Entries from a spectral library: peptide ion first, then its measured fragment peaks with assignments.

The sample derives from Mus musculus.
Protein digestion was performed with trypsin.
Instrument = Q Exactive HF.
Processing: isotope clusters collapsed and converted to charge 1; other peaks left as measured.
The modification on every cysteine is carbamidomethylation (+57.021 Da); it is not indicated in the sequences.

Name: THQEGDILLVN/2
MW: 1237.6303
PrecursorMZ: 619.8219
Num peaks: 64
101.072 2 imm Q
102.055 3 imm E
104.117 4
110.072 5 imm H
118.463 2
120.081 21
127.087 4
129.103 43
130.087 21
133.061 100 y1
133.086 8
135.989 3
136.076 10
137.217 2
147.113 33
155.082 5
159.092 2
169.097 7
173.129 2
175.119 2
176.998 2
185.165 25 internal-LV-CO
201.124 5
204.135 4
213.160 22 internal-LV
215.103 19 y2-NH3
215.139 3
227.176 8 internal-IL
230.150 5
232.130 56 y2
238.354 2
239.114 11 b2
248.161 34
258.145 3
266.125 2 internal-HQ
266.543 3
275.081 7
297.156 2
305.054 3
311.172 2
317.628 2
367.173 5 b3
382.151 9
388.165 3
389.169 4
477.254 2
491.215 3
496.216 2 b4
555.266 2
592.793 2
610.309 10
650.252 3 b6-H2O
668.265 15 b6
781.348 39 b7
846.215 2
866.439 4 a8
876.422 9 b8-H2O
894.433 65 b8
989.505 5 b9-H2O
1001.924 2
1007.518 18 b9
1134.603 2
1199.671 12
1237.619 62
Estimated probability: 99%